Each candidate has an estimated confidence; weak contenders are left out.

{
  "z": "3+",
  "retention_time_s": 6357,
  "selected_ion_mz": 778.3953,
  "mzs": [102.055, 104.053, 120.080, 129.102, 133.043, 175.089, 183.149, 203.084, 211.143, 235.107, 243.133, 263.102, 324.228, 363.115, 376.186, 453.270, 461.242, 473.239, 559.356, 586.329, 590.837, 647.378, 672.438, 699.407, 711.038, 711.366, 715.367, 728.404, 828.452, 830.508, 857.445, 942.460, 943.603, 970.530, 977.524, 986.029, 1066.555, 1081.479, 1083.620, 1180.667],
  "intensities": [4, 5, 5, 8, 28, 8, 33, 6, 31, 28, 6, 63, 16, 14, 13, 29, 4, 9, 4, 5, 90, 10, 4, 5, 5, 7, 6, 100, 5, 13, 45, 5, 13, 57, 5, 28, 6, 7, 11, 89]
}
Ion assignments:
mz,ion
559.356,y5
672.438,y6
830.508,y8
986.029,y18 2+
711.038,y19 3+
203.084,b2
363.115,b3
129.102,y1-H2O
977.524,y18-NH3 2+
175.089,a2
102.055,immonium E
104.053,immonium M
133.043,immonium C(cam)
Interpretation: MAC[Carbamidomethyl]PDMTLEQNVLSALGQVKK (0.90)
PTMs: carbamidomethylation on C3
Chemical formula: C98H169N27O32S3
Precursor error: +2.2 ppm
Explained intensity: 16%
Cleavages seen: 5 of 20
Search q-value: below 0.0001
Neutral mass: 2332.164 Da

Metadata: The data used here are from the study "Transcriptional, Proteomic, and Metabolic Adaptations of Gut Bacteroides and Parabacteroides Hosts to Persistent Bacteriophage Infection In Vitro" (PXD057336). Cleavage enzyme: trypsin. Instrument = Orbitrap Exploris 480; fragmentation = HCD.